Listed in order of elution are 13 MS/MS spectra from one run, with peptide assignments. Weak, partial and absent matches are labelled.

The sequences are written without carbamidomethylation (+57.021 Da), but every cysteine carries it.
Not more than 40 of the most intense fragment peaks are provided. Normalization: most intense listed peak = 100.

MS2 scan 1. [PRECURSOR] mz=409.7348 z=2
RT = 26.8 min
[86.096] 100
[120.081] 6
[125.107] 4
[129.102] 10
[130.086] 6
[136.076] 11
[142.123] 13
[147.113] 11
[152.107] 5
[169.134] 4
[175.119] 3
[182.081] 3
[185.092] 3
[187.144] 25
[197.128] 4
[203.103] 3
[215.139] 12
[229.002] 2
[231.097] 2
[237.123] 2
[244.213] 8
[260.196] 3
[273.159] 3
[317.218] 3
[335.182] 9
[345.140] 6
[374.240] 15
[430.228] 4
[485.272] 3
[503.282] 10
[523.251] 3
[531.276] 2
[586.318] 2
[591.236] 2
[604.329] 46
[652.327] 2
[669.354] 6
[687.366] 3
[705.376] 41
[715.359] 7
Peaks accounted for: y1+ at 147.11 | y2+ at 260.20 | y3+ at 317.22 | y4+ at 374.24 | y5+ at 503.28 | y6+ at 604.33 | y7+ at 705.38 | b2+ at 215.14 | y1-H2O+ at 129.10 | y1-NH3+ at 130.09 | y5-H2O+ at 485.27 | y6-H2O+ at 586.32 | y7-H2O+ at 687.37 | b2-H2O+ at 197.13 | a2+ at 187.14 | internal TT-H2O at 185.09 | internal TT at 203.10 | internal TE at 231.10 | internal TEGG at 345.14 | Imm-L/I at 86.10
Assignment: LTTEGGIK (0.99)
Precursor error: +0.6 ppm
Matched intensity: 76%
Bond coverage: 7 of 7
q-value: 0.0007
From protein: Arp2/3 complex 34 kDa subunit (EHI_091250, C4M782)
Position in protein: 22-29
Taxon: Entamoeba histolytica

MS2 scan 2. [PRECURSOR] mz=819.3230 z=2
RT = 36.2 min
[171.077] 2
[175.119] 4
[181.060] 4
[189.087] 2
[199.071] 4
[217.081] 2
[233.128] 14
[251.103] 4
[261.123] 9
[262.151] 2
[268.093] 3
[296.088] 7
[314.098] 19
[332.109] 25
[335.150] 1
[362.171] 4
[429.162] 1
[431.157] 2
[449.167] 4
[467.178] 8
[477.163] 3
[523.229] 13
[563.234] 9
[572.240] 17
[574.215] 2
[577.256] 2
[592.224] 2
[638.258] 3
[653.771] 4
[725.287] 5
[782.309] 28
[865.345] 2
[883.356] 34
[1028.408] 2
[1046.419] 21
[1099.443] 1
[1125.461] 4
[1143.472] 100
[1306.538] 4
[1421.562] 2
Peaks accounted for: y1+ at 175.12 | y2+ at 335.15 | y4+ at 523.23 | y5+ at 638.26 | y6+ at 725.29 | y7+ at 782.31 | y8+ at 883.36 | y9+ at 1046.42 | y10+ at 1143.47 | y10++ at 572.24 | y11+ at 1306.54 | y11++ at 653.77 | y12+ at 1421.56 | b2+ at 217.08 | b3+ at 332.11 | b5+ at 592.22 | y8-H2O+ at 865.35 | y9-H2O+ at 1028.41 | y10-H2O+ at 1125.46 | y10-H2O++ at 563.23 | b2-H2O+ at 199.07 | b3-H2O+ at 314.10 | b4-H2O+ at 477.16 | b5-H2O+ at 574.22 | a2+ at 189.09 | internal YP-CO at 233.13 | internal YP at 261.12 | internal PYT at 362.17
Assignment: ESDYPYTGSDSTCR (0.99)
Precursor error: +0.2 ppm
Matched intensity: 89%
Bond coverage: 11 of 13
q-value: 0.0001
From protein: Cysteine proteinase 1 (CP1, Q01957)
Position in protein: 181-194
Taxon: Entamoeba histolytica

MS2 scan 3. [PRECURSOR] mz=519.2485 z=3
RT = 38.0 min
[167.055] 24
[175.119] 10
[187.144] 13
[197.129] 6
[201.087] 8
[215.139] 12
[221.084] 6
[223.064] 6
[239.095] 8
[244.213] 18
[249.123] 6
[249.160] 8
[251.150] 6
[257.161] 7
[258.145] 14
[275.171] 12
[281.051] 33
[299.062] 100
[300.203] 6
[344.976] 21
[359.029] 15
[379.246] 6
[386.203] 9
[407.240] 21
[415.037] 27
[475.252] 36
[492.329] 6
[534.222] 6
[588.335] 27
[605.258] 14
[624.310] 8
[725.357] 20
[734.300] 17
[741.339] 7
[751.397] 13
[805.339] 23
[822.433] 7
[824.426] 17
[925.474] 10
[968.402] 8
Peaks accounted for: y2+ at 275.17 | y4+ at 475.25 | y5+ at 588.34 | y6+ at 751.40 | y7+ at 822.43 | b4+ at 534.22 | b5+ at 605.26 | b6+ at 734.30 | b7+ at 805.34 | b8+ at 968.40 | y2-H2O+ at 257.16 | y2-NH3+ at 258.15 | y3-H2O+ at 386.20 | b7-CH4SO+ at 741.34
Assignment: KM(+15.99)EEAEAYLAEQK (0.99)
Precursor error: +0.1 ppm
Matched intensity: 32%
Bond coverage: 7 of 12
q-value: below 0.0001
From protein: TolA-like protein, putative (EHI_052780, C4M3R7)
Position in protein: 293-305
Taxon: Entamoeba histolytica
Further peaks fit a co-eluting peptide: ITVTSAYQR (2+), giving y1+ at 175.12 | b2+ at 215.14 | y5+ at 624.31 | y6+ at 725.36 | y7+ at 824.43 | y8+ at 925.47

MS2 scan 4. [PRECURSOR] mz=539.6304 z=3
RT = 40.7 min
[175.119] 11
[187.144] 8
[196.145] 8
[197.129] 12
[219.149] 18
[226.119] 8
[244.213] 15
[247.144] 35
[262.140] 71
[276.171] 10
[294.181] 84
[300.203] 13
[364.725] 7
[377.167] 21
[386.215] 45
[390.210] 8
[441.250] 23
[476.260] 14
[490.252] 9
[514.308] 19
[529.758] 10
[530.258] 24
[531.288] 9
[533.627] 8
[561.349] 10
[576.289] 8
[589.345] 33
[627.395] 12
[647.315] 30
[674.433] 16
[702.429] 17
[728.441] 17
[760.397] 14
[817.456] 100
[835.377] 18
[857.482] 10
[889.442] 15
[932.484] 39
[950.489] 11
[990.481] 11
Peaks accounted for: y1+ at 175.12 | y3+ at 386.22 | y4+ at 514.31 | y5+ at 627.40 | y6+ at 728.44 | y6++ at 364.73 | y7+ at 857.48 | b5+ at 647.32 | b6+ at 760.40 | b7+ at 889.44 | b8+ at 990.48 | p-H2O+++ at 533.63
Assignment: TRPYEIETLKPNR (0.99)
Precursor error: +0.7 ppm
Matched intensity: 23%
Bond coverage: 7 of 12
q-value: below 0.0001
From protein: Histidine acid phosphatase family protein (EHI_039860, C4MA90)
Position in protein: 180-192
Taxon: Entamoeba histolytica
Further peaks fit a co-eluting peptide: RGYVIIDDK (2+), giving y2+ at 262.14 | y3+ at 377.17 | b4+ at 476.26 | y4+ at 490.25 | b5+ at 589.35 | b6+ at 702.43 | b7+ at 817.46 | b8+ at 932.48

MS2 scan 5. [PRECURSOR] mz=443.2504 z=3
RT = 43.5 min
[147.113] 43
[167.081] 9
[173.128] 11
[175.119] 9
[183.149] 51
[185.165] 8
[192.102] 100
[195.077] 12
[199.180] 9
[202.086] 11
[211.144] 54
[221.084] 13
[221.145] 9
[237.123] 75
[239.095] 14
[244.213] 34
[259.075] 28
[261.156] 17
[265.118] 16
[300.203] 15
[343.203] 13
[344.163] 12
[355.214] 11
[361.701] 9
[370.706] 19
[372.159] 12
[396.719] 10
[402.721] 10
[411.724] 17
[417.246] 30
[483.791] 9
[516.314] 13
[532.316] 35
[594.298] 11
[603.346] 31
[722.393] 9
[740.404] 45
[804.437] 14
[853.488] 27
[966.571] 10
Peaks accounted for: y1+ at 147.11 | y5+ at 603.35 | y6+ at 740.40 | y6++ at 370.71 | y7+ at 853.49 | y8+ at 966.57 | y8++ at 483.79 | y9++ at 532.32 | y9+++ at 355.21 | b2+ at 265.12 | y6-H2O+ at 722.39 | y6-H2O++ at 361.70 | b3-H2O+ at 344.16 | a2+ at 237.12
Assignment: YTPLIHTQNIK (0.99)
Precursor error: -0.2 ppm
Matched intensity: 40%
Bond coverage: 6 of 10
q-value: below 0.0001
From protein: Tubulin interacting protein, putative (EHI_103790, C4LVM1)
Position in protein: 336-346
Taxon: Entamoeba histolytica

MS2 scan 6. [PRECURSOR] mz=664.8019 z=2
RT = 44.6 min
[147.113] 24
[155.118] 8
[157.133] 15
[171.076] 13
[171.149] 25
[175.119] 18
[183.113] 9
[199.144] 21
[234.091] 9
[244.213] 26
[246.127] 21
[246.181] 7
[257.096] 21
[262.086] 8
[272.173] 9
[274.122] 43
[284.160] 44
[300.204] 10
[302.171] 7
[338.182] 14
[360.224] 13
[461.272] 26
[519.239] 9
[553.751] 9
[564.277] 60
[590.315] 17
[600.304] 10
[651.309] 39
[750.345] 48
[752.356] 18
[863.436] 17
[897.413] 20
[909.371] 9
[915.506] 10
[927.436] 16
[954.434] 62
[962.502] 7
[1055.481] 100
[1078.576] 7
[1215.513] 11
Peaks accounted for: y1+ at 147.11 | y2+ at 246.18 | y3+ at 360.22 | y4+ at 461.27 | y5+ at 590.32 | y6+ at 750.35 | y7+ at 897.41 | y8+ at 954.43 | y9+ at 1055.48 | y10+ at 1215.51 | b2+ at 274.12 | y9-H2O++ at 519.24 | a2+ at 246.13 | internal CT-CO at 234.09 | internal CT at 262.09
Assignment: LCTGFCETNVK (0.99)
Precursor error: -0.6 ppm
Matched intensity: 49%
Bond coverage: 10 of 10
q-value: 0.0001
From protein: AP-2 complex subunit alpha (EHI_153240, A0A8U0WPD3)
Position in protein: 151-161
Taxon: Entamoeba histolytica

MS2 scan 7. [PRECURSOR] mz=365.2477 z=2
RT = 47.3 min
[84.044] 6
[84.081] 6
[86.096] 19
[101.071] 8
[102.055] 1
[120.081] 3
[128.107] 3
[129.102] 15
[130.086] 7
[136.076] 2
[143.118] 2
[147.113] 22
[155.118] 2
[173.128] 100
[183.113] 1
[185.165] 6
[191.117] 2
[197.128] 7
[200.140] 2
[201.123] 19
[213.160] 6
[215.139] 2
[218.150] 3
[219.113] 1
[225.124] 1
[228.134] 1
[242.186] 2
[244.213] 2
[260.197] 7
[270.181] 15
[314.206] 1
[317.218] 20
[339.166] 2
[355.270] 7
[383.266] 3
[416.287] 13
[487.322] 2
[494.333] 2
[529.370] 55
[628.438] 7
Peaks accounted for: y1+ at 147.11 | y2+ at 260.20 | y3+ at 317.22 | y4+ at 416.29 | y5+ at 529.37 | y6+ at 628.44 | b2+ at 201.12 | b3+ at 314.21 | y1-H2O+ at 129.10 | y1-NH3+ at 130.09 | y2-H2O+ at 242.19 | b2-H2O+ at 183.11 | a2+ at 173.13 | internal VL-CO at 185.17 | internal VL at 213.16 | internal LVG at 270.18 | internal LVGL at 383.27 | Imm-K-NH3 at 84.08 | Imm-L/I at 86.10
Assignment: TVLVGLK (0.99)
Precursor error: +1.7 ppm
Matched intensity: 84%
Bond coverage: 6 of 6
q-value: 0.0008

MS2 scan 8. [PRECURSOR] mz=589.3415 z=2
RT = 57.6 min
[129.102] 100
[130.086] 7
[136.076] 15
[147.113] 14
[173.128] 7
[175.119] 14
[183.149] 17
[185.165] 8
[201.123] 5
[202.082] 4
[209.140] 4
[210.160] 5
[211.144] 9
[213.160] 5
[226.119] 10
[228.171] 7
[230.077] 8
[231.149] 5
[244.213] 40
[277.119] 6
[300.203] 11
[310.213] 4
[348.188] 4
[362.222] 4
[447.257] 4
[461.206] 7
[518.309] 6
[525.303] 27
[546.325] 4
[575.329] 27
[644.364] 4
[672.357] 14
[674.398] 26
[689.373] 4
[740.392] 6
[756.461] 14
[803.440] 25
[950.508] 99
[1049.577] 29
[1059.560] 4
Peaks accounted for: y1+ at 175.12 | y4+ at 518.31 | y5+ at 575.33 | y6+ at 674.40 | y7+ at 803.44 | y8+ at 950.51 | y9+ at 1049.58 | b2+ at 228.17 | b2-H2O+ at 210.16 | b2-NH3+ at 211.14 | b7-NH3+ at 740.39 | internal FE at 277.12
Assignment: KVFEVGPVFR (0.99)
Precursor error: +2.5 ppm
Matched intensity: 43%
Bond coverage: 7 of 9
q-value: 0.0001
From protein: aspartate--tRNA ligase (EHI_175050, C4LZN0)
Position in protein: 308-317
Taxon: Entamoeba histolytica
Further peaks fit a co-eluting peptide: GHHIAGVPQIPLVVNSK (3+), giving y1+ at 147.11 | y3+ at 348.19 | y4+ at 447.26 | y5+ at 546.33 | b7+ at 672.36 | y7+ at 756.46

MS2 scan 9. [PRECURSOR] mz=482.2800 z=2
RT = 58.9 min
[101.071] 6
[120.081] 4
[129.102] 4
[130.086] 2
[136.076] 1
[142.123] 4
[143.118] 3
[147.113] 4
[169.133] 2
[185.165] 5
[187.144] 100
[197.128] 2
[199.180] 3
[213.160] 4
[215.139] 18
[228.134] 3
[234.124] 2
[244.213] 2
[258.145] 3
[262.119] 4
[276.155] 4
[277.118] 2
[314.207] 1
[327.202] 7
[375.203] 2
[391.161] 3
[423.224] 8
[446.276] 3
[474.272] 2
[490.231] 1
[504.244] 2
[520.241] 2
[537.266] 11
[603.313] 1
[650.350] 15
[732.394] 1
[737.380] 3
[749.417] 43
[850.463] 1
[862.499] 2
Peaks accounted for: y1+ at 147.11 | y2+ at 276.16 | y3+ at 423.22 | y4+ at 537.27 | y5+ at 650.35 | y6+ at 749.42 | y7+ at 862.50 | b2+ at 215.14 | b3+ at 314.21 | y1-H2O+ at 129.10 | y1-NH3+ at 130.09 | y2-H2O+ at 258.15 | y4-NH3+ at 520.24 | y6-NH3+ at 732.39 | b2-H2O+ at 197.13 | a2+ at 187.14 | internal IV-CO at 185.17 | internal IV at 213.16 | internal LN at 228.13 | internal NF-CO at 234.12 | internal NF at 262.12 | internal FE at 277.12 | internal VLN at 327.20 | internal LNF at 375.20 | internal NFE at 391.16 | internal VLNF at 474.27 | internal LNFE at 504.24 | Imm-F at 120.08
Assignment: TIVLNFEK (0.99)
Precursor error: +1.8 ppm
Matched intensity: 90%
Bond coverage: 7 of 7
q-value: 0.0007
From protein: Uncharacterized protein (EHI_135090, C4M0Z5)
Position in protein: 133-140
Taxon: Entamoeba histolytica

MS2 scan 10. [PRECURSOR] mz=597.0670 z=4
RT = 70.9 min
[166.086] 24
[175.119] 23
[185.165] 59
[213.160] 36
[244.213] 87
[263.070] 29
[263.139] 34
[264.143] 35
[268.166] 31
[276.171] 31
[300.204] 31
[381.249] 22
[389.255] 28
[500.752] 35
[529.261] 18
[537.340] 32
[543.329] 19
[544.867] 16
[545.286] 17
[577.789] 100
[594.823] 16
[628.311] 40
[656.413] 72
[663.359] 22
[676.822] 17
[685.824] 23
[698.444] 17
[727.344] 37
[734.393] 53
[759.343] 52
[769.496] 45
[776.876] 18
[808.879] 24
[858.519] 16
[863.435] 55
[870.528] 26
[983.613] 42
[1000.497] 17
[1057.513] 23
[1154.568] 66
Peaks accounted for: y1+ at 175.12 | y5+ at 663.36 | y6+ at 734.39 | y7+ at 863.44 | y8+ at 1000.50 | y8++ at 500.75 | y9+ at 1057.51 | y9++ at 529.26 | y10+ at 1154.57 | y10++ at 577.79 | y11++ at 628.31 | y12++ at 685.82 | y13++ at 759.34 | y14++ at 808.88 | b2+ at 276.17 | b3+ at 389.26 | b5+ at 543.33 | b6+ at 656.41 | b7+ at 769.50 | y12-H2O++ at 676.82 | y13-CH4SO++ at 727.34 | y14-CH4SO++ at 776.88 | internal LV-CO at 185.17 | internal LV at 213.16 | internal M(+15.99)D at 263.07 | internal IPG at 268.17 | internal IPGL at 381.25
Assignment: FKIPGLLVM(+15.99)DTPGHEAFNNLR (0.99)
Precursor error: +3.3 ppm
Matched intensity: 72%
Bond coverage: 15 of 20
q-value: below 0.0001
From protein: Eukaryotic translation initiation factor 5B (EHI_127340, C4LX06)
Position in protein: 362-382
Taxon: Entamoeba histolytica

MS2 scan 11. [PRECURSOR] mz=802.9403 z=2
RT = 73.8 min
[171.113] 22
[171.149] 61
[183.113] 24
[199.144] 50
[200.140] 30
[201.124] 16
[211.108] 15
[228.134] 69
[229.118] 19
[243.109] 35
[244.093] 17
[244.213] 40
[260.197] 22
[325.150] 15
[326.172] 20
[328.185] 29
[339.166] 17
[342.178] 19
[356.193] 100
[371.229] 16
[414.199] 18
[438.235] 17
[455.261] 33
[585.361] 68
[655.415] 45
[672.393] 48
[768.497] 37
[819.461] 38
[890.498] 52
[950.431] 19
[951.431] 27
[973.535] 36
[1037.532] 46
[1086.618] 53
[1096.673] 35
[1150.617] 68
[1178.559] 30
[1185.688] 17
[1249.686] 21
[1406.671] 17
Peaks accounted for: y2+ at 260.20 | y5+ at 585.36 | y6+ at 672.39 | y7+ at 819.46 | y8+ at 890.50 | y9+ at 1037.53 | y10+ at 1150.62 | y11+ at 1249.69 | b2+ at 228.13 | b3+ at 356.19 | b4+ at 455.26 | y3-H2O+ at 371.23 | y9-CH4SO+ at 973.54 | y10-CH4SO+ at 1086.62 | y11-CH4SO+ at 1185.69 | b2-NH3+ at 211.11 | b3-NH3+ at 339.17 | b4-NH3+ at 438.24 | a2+ at 200.14 | internal VE-CO at 201.12 | internal VE at 229.12 | internal NQ at 243.11 | internal PVE at 326.17 | internal NQV at 342.18
Assignment: LNQVLM(+15.99)AFSPVELK (0.99)
Precursor error: +1.0 ppm
Matched intensity: 64%
Bond coverage: 9 of 13
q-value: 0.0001
From protein: Filopodin, putative (EHI_080740, C4M9P2)
Position in protein: 286-299
Taxon: Entamoeba histolytica

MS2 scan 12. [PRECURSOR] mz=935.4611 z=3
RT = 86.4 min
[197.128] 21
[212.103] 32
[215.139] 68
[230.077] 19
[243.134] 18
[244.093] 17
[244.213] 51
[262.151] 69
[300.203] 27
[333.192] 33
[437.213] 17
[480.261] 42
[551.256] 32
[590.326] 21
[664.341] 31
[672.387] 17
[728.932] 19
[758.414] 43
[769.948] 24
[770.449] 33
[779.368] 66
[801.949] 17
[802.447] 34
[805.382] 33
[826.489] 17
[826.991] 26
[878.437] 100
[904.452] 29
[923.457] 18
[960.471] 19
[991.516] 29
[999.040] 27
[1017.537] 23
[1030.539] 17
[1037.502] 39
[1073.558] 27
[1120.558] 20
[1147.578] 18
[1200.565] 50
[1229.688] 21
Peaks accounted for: y2+ at 333.19 | y3+ at 480.26 | y7+ at 923.46 | y8+ at 1037.50 | y9+ at 1200.57 | b2+ at 215.14 | b2-H2O+ at 197.13
Assignment: TLFTNPVLTDSTSNLYNDQSIFWK (0.90)
Precursor error: -3.2 ppm
Matched intensity: 21%
Bond coverage: 6 of 23
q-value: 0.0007
From protein: Uncharacterized protein (EHI_035430, C4LXX4)
Position in protein: 282-305
Taxon: Entamoeba histolytica

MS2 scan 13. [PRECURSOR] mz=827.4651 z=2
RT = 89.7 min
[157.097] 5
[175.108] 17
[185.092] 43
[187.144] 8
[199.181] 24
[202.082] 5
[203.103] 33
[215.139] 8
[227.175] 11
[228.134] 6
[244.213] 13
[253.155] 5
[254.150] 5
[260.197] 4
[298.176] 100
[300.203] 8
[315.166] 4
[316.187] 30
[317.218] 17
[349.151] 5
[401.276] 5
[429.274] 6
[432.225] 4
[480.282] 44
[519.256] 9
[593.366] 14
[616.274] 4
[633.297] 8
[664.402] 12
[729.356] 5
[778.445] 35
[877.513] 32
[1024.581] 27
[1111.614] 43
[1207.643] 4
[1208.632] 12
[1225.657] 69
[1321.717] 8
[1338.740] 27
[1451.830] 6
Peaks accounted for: y2+ at 260.20 | y3+ at 317.22 | y4+ at 480.28 | y5+ at 593.37 | y6+ at 664.40 | y7+ at 778.45 | y8+ at 877.51 | y9+ at 1024.58 | y10+ at 1111.61 | y11+ at 1225.66 | y12+ at 1338.74 | y13+ at 1451.83 | b2+ at 203.10 | b3+ at 316.19 | b4+ at 429.27 | y11-H2O+ at 1207.64 | y11-NH3+ at 1208.63 | y12-NH3+ at 1321.72 | b2-H2O+ at 185.09 | b3-H2O+ at 298.18 | a2+ at 175.11 | a4+ at 401.28 | internal TL-CO at 187.14 | internal LL-CO at 199.18 | internal NS at 202.08 | internal TL at 215.14 | internal LL at 227.18 | internal LN at 228.13 | internal LNS at 315.17 | internal NSF at 349.15 | internal FVNA at 432.23
Assignment: TTLLNSFVNAIYGIK (0.70) or TTLLNSFVNALYGIK (0.30)

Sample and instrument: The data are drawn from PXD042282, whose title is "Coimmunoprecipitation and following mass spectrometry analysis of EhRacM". organism=Entamoeba histolytica HM-1:IMSS. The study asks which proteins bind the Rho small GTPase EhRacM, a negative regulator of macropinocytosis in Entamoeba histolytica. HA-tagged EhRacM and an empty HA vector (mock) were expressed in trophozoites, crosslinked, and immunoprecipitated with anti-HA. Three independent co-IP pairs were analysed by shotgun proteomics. Recorded for this sample: strain: HM-1:IMSS; material: trophozoites; genotype: empty vector (pEhEx-HA mock); treatment: DSP crosslinking; medium: BIS medium; extract: anti-HA co-immunoprecipitation eluate. The proteins had been digested by trypsin. The mass spectrometer was Orbitrap Fusion Lumos.